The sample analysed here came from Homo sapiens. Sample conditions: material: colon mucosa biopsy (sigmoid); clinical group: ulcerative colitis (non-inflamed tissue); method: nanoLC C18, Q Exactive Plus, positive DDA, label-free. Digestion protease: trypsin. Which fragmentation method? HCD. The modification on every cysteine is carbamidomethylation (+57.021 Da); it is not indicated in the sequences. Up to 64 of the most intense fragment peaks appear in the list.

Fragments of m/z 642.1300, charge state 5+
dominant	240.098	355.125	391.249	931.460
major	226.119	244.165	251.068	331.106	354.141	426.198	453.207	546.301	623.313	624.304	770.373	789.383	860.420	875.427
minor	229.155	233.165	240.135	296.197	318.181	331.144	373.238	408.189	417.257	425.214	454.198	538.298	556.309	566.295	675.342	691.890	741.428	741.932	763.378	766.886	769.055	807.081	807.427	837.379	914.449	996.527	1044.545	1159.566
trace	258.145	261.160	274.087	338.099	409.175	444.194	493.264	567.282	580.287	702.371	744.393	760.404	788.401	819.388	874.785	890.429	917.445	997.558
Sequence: QQDVLGFLEANKIGFEEKDIAANEENRK selected as M+1
Confidence: 90%
Modified residues: none
Calculated mass: 3204.6051 Da
Cleavages seen: 13 of 27
From protein: Adapter SH3BGRL (SH3BGRL, O75368)
Organism: Homo sapiens
Neutral mass: 3205.614 Da (M+1 peak)
Order not fixed by the main ion series: Q1-L5, G6-F7, E9-A10, N11-I13, G14-K18, N26-K28
Ions assigned:
- 233.165: int(FL-CO)
- 240.098: b2-NH3
- 240.135: int(EK-H2O)
- 258.145: int(EK)
- 261.160: int(FL)
- 318.181: int(LGF)
- 354.141: b3-H2O
- 355.125: b3-NH3
- 417.257: y3
- 453.207: b4-H2O
- 454.198: b4-NH3
- 546.301: y4
- 566.295: b5-H2O
- 567.282: b5-NH3
- 580.287: y10^2
- 623.313: b6-H2O
- 624.304: b6-NH3
- 675.342: y5
- 702.371: y18^3
- 760.404: a7
- 769.055: y20^3
- 770.373: b7-H2O
- 788.401: b7
- 789.383: y6
- 860.420: y7
- 874.785: y23^3
- 875.427: y15^2
- 914.449: y8-NH3
- 931.460: y8
- 1044.545: y9
- 1159.566: y10